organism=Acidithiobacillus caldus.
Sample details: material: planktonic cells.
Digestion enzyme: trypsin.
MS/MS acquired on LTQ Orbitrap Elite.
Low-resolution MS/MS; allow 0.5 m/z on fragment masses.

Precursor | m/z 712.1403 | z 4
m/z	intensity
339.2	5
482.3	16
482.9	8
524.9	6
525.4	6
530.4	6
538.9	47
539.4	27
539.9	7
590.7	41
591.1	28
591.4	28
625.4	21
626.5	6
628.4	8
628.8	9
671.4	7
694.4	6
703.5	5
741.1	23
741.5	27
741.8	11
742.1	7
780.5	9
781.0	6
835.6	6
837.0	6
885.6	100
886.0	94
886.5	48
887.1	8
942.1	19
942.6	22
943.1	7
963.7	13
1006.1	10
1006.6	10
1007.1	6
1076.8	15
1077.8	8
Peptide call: LRGNALPIQLPIGAEDQFHGVIDLMK
Confidence in the match: 90%
Molecular formula: C128H209N35O36S
Monoisotopic mass: 2844.5320 Da
Error: +0.0 ppm
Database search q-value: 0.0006
Species: Acidithiobacillus caldus
Neutral mass: 2844.532 Da
Fragment annotation: 530.4 (y9^2); 780.5 (y14^2); 837.0 (y15^2 +I); 885.6 (y16^2 +P); 590.7 (y16^3); 942.1 (y17^2 +L); 628.8 (y17^3); 1006.1 (y18^2 +Q); 671.4 (y18^3); 741.5 (y20^3 +PI); 625.4 (b6); 835.6 (b8 +PI); 963.7 (b9 +Q); 482.3 (b9^2); 1076.8 (b10 +L); 538.9 (b10^2); 626.5 (b6 M+1); 1077.8 (b10 M+1)